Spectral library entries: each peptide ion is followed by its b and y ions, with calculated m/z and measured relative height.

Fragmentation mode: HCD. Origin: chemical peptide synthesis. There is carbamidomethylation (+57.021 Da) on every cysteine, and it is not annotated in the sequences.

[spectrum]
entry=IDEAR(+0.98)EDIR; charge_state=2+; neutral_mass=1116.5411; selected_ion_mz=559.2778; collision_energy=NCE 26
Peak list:
mz:175.119 int:16 y1; mz:229.118 int:70 b2; mz:288.203 int:100 y2; mz:345.182 int:2 y5++; mz:358.161 int:32 b3; mz:380.701 int:3 y6++; mz:403.230 int:19 y3; mz:429.198 int:19 b4;
mz:445.222 int:7 y7++; mz:502.736 int:11 y8++; mz:532.273 int:62 y4; mz:586.283 int:5 b5; mz:689.358 int:32 y5; mz:760.395 int:47 y6; mz:830.353 int:16 b7; mz:889.437 int:37 y7;
mz:943.437 int:2 b8; mz:1004.464 int:49 y8

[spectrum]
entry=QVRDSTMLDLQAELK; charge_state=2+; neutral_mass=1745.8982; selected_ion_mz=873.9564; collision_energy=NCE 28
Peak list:
mz:147.113 int:47 y1; mz:260.197 int:52 y2; mz:389.239 int:14 y3; mz:460.277 int:34 y4; mz:523.750 int:47 b9++; mz:580.292 int:15 b10++; mz:644.322 int:21 b11++; mz:679.840 int:19 b12++;
mz:701.419 int:59 y6; mz:744.362 int:31 b13++; mz:816.446 int:12 y7; mz:818.383 int:14 b7; mz:1046.494 int:100 b9; mz:1159.578 int:45 b10; mz:1287.636 int:43 b11; mz:1358.673 int:25 b12;
mz:1487.716 int:59 b13; mz:1600.800 int:17 b14

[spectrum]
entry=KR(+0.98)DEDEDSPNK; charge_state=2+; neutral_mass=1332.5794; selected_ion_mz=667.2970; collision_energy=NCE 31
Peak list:
mz:147.113 int:10 y1; mz:261.156 int:5 y2; mz:286.187 int:5 b2; mz:358.208 int:37 y3; mz:401.214 int:4 b3; mz:445.241 int:58 y4; mz:560.267 int:10 y5; mz:645.284 int:3 b5;
mz:689.310 int:13 y6; mz:804.337 int:12 y7; mz:889.353 int:12 b7; mz:933.380 int:29 y8; mz:976.385 int:11 b8; mz:1048.406 int:100 y9; mz:1205.492 int:9 y10

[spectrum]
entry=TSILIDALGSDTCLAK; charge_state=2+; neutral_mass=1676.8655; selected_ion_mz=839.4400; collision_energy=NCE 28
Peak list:
mz:218.150 int:4 y2; mz:302.171 int:12 b3; mz:331.234 int:3 y3; mz:415.255 int:14 b4; mz:491.265 int:3 y4; mz:592.312 int:10 y5; mz:707.339 int:11 y6; mz:714.403 int:5 b7;
mz:794.371 int:13 y7; mz:851.393 int:100 y8; mz:964.477 int:42 y9; mz:1035.514 int:29 y10; mz:1150.541 int:56 y11; mz:1263.625 int:45 y12; mz:1376.709 int:4 y13

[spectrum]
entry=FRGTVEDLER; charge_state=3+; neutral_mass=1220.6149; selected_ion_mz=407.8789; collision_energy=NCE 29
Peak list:
mz:175.119 int:36 y1; mz:209.126 int:7 y3++; mz:231.627 int:1 b4++; mz:266.640 int:1 y4++; mz:304.162 int:44 y2; mz:361.198 int:3 b3; mz:417.246 int:56 y3; mz:462.246 int:70 b4;
mz:532.273 int:100 y4; mz:561.314 int:64 b5; mz:661.315 int:57 y5; mz:690.357 int:11 b6; mz:805.384 int:18 b7

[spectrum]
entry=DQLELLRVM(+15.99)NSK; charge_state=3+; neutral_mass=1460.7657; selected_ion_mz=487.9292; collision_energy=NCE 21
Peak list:
mz:244.093 int:31 b2; mz:357.177 int:4 b3; mz:375.700 int:3 y6++; mz:432.242 int:5 y7++; mz:486.219 int:1 b4; mz:488.784 int:12 y8++; mz:553.305 int:38 y9++; mz:609.847 int:100 y10++

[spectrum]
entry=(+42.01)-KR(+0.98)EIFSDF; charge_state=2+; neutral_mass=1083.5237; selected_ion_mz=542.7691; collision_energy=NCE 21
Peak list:
mz:166.086 int:100 y1; mz:171.113 int:13 b1; mz:281.113 int:68 y2; mz:368.145 int:41 y3; mz:457.241 int:9 b3; mz:460.230 int:12 b7++; mz:515.214 int:59 y4; mz:570.325 int:38 b4;
mz:628.298 int:11 y5; mz:717.393 int:30 b5; mz:804.425 int:20 b6; mz:914.425 int:10 y7; mz:919.452 int:82 b7